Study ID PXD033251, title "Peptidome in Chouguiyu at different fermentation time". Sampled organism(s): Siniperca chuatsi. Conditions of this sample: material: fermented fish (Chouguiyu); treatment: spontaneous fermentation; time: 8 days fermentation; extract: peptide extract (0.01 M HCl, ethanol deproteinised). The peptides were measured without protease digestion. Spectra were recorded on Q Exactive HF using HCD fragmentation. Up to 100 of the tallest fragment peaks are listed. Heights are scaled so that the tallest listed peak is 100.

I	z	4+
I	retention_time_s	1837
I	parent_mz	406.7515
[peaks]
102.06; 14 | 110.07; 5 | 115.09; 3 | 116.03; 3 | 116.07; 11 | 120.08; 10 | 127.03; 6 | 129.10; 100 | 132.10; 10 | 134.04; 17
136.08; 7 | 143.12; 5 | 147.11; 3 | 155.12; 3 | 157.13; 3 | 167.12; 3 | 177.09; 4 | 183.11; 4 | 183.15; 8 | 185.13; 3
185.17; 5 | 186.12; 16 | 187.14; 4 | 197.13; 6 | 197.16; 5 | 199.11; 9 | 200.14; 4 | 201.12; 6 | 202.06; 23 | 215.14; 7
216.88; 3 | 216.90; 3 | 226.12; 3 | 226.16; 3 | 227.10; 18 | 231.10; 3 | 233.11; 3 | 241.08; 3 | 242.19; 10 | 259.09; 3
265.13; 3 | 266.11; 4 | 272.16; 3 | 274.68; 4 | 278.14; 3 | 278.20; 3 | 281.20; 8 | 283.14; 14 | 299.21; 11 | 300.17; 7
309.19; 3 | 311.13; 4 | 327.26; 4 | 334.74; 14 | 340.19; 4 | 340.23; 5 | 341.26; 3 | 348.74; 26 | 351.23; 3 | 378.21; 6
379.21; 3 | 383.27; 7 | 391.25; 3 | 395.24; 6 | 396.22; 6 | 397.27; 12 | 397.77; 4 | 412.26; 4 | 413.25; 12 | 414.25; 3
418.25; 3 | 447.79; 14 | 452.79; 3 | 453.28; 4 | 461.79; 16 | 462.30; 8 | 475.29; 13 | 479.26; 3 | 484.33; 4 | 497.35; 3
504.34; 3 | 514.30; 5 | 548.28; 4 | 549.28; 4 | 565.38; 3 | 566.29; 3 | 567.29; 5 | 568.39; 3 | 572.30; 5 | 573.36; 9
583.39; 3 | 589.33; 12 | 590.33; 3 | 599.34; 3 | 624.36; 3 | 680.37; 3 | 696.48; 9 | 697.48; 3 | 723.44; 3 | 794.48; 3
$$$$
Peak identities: y2 at 177.09, y5 at 475.29, y6 at 589.33, b2 at 200.14, b3 at 299.21, b5 at 484.33, b6 at 583.39, b7 at 696.48, b7 2+ at 348.74, b8 2+ at 397.27, b9 2+ at 461.79, y3-H2O at 272.16, y4-NH3 2+ at 201.12, y6-NH3 at 572.30, b2-NH3 at 183.11, b3-H2O at 281.20, b6-H2O at 565.38, b7-NH3 2+ at 340.23, b9-H2O 2+ at 452.79, b9-NH3 2+ at 453.28, internal NGK at 300.17, internal IPE at 340.19, internal KVI at 341.26, internal LNGK at 413.25, imm. E at 102.06
Match: KAVGKVIPELNGKLTG
Conf.: very strong
Other possibilities: -
Modified residues: none
Molecular formula: C73H130N20O21
Precursor mass error: +3.0 ppm
Share of listed intensity explained: 27%
Bond coverage: 10 of 15
Order not fixed by the main ion series: K1-A2, G4-K5, G12-L14, T15-G16